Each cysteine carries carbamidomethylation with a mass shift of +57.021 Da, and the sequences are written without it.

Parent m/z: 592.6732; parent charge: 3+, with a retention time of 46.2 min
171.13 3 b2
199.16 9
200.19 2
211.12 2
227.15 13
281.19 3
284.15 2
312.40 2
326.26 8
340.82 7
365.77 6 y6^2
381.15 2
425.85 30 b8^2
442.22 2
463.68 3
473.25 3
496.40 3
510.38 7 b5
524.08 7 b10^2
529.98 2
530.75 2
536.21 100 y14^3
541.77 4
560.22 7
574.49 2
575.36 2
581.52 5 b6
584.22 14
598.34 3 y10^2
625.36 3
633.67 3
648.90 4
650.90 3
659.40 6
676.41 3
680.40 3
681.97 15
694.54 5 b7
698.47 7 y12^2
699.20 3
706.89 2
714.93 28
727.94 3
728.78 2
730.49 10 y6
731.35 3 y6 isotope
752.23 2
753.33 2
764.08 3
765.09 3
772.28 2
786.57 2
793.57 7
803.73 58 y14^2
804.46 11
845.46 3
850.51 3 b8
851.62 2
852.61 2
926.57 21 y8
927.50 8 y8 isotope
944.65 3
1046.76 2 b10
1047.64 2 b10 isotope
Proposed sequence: VAPLEALRPVPTVEER (prob. 0.99)
Precursor mass error: +2.0 ppm | Bond coverage: 7 of 15 | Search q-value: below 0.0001 | Precursor neutral mass: 1774.998 Da | Order not fixed by the main ion series: V1-A2, P3-L4, P9-V10, P11-R16

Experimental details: Sample species: Cutibacterium granulosum DSM 20700. Digestion: trypsin. The fragmentation method was CID, and the measurements were made on Orbitrap Fusion Lumos. Fragment tolerance: 0.5 m/z.